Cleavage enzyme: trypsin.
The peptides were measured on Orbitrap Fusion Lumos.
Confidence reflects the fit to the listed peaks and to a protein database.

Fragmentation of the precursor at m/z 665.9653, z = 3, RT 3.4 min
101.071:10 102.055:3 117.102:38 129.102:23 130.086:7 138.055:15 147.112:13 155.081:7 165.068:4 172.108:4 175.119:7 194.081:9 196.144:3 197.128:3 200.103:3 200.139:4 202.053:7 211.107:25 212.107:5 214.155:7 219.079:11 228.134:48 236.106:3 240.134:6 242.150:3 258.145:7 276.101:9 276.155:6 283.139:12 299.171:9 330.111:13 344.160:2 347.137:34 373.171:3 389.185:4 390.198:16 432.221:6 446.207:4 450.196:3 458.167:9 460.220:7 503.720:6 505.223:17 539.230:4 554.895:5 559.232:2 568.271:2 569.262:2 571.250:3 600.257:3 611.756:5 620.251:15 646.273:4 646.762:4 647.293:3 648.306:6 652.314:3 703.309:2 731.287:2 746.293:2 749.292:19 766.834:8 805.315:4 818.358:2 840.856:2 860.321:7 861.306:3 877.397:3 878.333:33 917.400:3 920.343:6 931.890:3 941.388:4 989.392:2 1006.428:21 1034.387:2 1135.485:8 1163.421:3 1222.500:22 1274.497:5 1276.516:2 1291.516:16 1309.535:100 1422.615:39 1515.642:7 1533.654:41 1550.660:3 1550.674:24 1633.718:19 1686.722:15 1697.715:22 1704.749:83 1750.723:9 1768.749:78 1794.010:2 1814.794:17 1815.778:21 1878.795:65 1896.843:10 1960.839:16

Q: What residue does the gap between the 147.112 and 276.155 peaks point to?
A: The step is 129.043; glutamate (E) has residue mass 129.043 and matches it.

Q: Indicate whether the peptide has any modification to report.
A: The answer is yes: oxidation on M4.

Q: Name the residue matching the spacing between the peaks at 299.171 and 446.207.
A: The separation is 147.036, consistent with methionine (M) with oxidation at residue mass 147.035.

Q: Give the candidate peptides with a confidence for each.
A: VQAM[+15.9949]QISSEKEEDDNEK
Reliability: high

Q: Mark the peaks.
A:
m/z 101.07: imm Q
m/z 102.06: imm E
m/z 129.10: y1-H2O
m/z 130.09: y1-NH3
m/z 147.11: y1
m/z 172.11: QA-CO internal
m/z 200.10: QA internal
m/z 200.14: a2
m/z 211.11: b2-NH3
m/z 214.16: QI-CO internal
m/z 219.08: AM[+15.9949] internal
m/z 228.13: b2
m/z 242.15: QI internal
m/z 258.15: y2-H2O
m/z 276.10: M[+15.9949]Q internal
m/z 276.16: y2
m/z 299.17: b3
m/z 347.14: QAM[+15.9949] internal
m/z 373.17: y3-NH3
m/z 389.19: M[+15.9949]QI internal
m/z 390.20: y3
m/z 446.21: b4
m/z 460.22: AM[+15.9949]QI internal
m/z 503.72: y8++
m/z 505.22: y4
m/z 559.23: y9-H2O++
m/z 611.76: y10++
m/z 620.25: y5
m/z 646.27: y11-H2O++
m/z 646.76: y11-NH3++
m/z 731.29: y6-H2O
m/z 749.29: y6
m/z 766.83: y13-H2O++
m/z 860.32: y7-H2O
m/z 861.31: y7-NH3
m/z 878.33: y7
m/z 1006.43: y8
m/z 1222.50: y10
m/z 1291.52: y11-H2O
m/z 1309.54: y11
m/z 1422.62: y12
m/z 1533.65: y13-NH3
m/z 1550.67: y13
m/z 1633.72: y14-CH4SO
m/z 1697.72: y14
m/z 1704.75: y15-CH4SO
m/z 1768.75: y15
m/z 1878.80: y16-H2O

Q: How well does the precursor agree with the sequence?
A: Theoretical m/z = 665.9652, thus error = +0.1 ppm.

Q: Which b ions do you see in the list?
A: b2, b3 and b4.

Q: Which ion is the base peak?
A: m/z 1309.535 is labelled y11, which refers to the last 11 residues (SSEKEEDDNEK), charge 1+.